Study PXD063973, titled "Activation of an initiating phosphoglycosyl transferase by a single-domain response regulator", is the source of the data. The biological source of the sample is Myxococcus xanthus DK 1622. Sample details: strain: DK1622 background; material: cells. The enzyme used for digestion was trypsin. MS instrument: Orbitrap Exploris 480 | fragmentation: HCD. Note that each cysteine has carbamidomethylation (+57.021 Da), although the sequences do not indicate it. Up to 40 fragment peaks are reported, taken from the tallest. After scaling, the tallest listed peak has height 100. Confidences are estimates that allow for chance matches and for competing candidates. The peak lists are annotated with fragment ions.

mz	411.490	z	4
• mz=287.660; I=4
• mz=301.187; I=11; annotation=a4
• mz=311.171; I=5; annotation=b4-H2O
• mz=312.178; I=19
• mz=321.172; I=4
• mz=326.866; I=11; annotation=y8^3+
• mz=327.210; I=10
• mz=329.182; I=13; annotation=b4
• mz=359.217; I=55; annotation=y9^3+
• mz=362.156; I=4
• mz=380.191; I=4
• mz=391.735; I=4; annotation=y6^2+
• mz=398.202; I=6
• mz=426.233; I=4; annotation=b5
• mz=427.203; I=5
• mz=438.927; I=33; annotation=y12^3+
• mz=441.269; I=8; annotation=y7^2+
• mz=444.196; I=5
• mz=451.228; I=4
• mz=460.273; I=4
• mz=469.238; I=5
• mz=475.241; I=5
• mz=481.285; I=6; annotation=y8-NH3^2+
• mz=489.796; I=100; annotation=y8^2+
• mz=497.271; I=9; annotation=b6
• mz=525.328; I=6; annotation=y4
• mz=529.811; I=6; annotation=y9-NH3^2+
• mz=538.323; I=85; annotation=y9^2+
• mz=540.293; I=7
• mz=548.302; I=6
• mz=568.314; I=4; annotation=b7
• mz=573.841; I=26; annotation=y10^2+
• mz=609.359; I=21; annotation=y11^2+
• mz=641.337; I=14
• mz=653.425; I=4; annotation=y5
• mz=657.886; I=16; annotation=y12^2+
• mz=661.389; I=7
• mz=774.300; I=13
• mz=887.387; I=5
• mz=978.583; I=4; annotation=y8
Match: ASAVPAAPPVEKPRPR (0.99)
PTMs: none
Monoisotopic mass: 1641.9315 Da
Explained intensity: 77%
Protein match: Uncharacterized protein (MXAN_4211, Q1D4N7)
Residues: 118-133
Order not fixed by the main ion series: A1-V4, P13-R16
Another precursor seems to contribute: HSHLVLTSAAAK (3+, m/z 412.23): b3 (362.16), b4 (475.24), y6 (548.30), y7 (661.39)